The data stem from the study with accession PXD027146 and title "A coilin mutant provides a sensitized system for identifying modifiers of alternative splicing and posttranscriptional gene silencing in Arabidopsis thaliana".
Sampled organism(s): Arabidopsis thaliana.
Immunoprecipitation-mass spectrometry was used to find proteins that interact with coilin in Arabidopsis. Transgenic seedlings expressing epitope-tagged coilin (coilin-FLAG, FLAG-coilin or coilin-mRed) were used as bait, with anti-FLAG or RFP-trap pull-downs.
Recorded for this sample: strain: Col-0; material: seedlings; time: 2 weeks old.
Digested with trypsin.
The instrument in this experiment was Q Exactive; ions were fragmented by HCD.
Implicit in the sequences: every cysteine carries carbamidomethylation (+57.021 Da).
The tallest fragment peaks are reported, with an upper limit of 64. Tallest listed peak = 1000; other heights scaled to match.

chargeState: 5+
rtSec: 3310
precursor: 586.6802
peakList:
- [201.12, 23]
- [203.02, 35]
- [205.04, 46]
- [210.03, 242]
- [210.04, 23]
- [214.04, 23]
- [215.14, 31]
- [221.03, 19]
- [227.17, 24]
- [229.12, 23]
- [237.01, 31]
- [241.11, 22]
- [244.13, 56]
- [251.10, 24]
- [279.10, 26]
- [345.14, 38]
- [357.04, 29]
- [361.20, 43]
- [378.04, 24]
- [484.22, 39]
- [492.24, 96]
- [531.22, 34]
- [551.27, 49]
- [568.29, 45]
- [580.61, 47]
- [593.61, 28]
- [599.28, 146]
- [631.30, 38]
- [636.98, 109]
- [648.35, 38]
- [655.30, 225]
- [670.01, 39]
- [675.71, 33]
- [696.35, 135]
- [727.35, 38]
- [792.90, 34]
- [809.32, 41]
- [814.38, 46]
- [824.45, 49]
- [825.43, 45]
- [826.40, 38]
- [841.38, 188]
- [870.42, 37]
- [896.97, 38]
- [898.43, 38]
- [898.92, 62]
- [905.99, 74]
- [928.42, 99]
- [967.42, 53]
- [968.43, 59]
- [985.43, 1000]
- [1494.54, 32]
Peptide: TDQWYDLVLGSSAKDDSSHKFCTLR
Probability: 90%
PTMs: only the fixed ones
Mass error: -2.3 ppm
Explained intensity: 21%
Bond coverage: 10 of 24
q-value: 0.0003
Organism: Arabidopsis thaliana
Peak assignments: 345.14 -> b3 | 531.22 -> b4 | 551.27 -> y14^3+ | 568.29 -> y9^2+ | 599.28 -> y16^3+ | 636.98 -> y17^3+ | 670.01 -> y18^3+ | 696.35 -> y5 | 809.32 -> b6 | 824.45 -> y6 | 826.40 -> y14^2+ | 898.43 -> y16^2+ | 898.92 -> y16^2+ isotope
Further peaks fit a co-eluting peptide: SVGSWYMWR, 2+, precursor 586.27. Ions: 244.13 -> b3 | 361.20 -> y2 | 492.24 -> y3 | 655.30 -> y4 | 928.42 -> y6 | 985.43 -> y7